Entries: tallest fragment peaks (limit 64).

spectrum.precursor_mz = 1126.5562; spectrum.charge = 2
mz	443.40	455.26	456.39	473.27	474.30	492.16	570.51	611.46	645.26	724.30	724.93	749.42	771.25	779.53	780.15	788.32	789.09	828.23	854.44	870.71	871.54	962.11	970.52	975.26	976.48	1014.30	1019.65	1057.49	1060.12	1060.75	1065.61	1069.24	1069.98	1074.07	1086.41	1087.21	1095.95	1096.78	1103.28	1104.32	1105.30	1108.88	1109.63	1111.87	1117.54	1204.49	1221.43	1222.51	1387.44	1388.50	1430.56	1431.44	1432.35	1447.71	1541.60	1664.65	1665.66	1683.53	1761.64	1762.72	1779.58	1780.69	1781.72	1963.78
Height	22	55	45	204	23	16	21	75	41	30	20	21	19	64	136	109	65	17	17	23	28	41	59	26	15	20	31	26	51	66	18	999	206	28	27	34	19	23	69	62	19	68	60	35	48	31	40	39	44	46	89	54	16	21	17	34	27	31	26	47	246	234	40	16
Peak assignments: 473.27 is y(4); 645.26 is y(6) +GD; 611.46 is y(11) 2+; 1447.71 is y(13) +PE; 724.30 is y(13) 2+; 1019.65 is y(18) 2+; 1069.24 is y(19) 2+ +V; 1664.65 is b(15); 1779.58 is b(16) +D; 455.26 is y(4)-H2O; 871.54 is y(8)-NH3; 970.52 is y(9)-NH3; 1057.49 is y(10)-NH3; 1204.49 is y(11)-NH3; 1430.56 is y(13)-NH3; 788.32 is b(7)-NH3; 1762.72 is b(16)-NH3; 1117.54 is prec-H2O 2+; 474.30 is y(4) 13C; 1431.44 is y(13)-NH3 13C; 1665.66 is b(15) 13C; 1780.69 is b(16) 13C
ID: DVVSFEQPEFSVSRGDQVAR (90%)
Modifications: none; Elemental formula: C97H150N28O34; Precursor mass error: +4.8 ppm; Matched intensity: 60%; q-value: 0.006; Protein: Integrin beta-4 (ITGB4, P16144); Position in protein: 990-1009; Organism: Homo sapiens; Precursor neutral mass: 2251.098 Da

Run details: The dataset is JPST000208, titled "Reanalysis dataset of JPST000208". The biological material was derived from Homo sapiens. Conditions of this sample: material: cultured cells; health: colorectal cancer; mixed cell lines: SW480 (non-metastatic) and SW620 (metastatic). Protease used: trypsin. The spectra were recorded on LTQ Orbitrap Velos. Fragments were measured at unit resolution, so match them within 0.5 m/z.